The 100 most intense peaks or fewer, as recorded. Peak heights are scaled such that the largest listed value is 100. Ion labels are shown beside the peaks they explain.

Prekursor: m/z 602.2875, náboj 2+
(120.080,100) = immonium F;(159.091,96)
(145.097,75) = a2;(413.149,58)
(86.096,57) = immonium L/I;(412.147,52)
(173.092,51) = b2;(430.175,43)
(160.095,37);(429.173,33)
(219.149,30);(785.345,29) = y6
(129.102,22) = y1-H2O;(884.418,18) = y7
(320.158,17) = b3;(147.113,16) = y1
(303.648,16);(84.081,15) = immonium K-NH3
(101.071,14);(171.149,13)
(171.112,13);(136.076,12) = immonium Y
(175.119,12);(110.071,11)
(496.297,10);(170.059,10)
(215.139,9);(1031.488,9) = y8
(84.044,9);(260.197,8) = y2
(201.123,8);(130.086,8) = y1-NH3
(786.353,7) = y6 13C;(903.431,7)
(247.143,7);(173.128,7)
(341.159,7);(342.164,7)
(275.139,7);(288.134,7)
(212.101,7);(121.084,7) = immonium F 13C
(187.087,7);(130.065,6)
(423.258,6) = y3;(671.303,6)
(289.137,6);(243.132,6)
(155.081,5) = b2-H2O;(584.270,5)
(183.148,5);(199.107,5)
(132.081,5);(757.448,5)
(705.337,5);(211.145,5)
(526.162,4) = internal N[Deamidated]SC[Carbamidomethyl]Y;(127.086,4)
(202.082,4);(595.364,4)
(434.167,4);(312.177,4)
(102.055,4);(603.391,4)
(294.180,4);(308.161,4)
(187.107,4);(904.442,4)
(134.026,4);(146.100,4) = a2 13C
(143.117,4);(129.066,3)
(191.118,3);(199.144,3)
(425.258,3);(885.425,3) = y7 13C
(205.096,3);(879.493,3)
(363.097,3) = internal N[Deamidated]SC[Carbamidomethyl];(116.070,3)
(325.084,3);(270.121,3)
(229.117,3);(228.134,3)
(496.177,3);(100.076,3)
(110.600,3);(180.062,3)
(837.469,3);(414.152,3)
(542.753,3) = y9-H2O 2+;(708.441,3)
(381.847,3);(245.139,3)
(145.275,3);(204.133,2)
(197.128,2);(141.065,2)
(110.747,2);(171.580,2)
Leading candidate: TAFVN[Deamidated]SC[Carbamidomethyl]YIK 0.65
Neutral mass: 1202.560 Da

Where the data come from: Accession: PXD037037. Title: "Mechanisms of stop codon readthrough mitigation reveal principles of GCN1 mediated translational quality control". Organisms in this study: Caenorhabditis elegans and Homo sapiens. Protease used: trypsin. Measured on Q Exactive HF (HCD).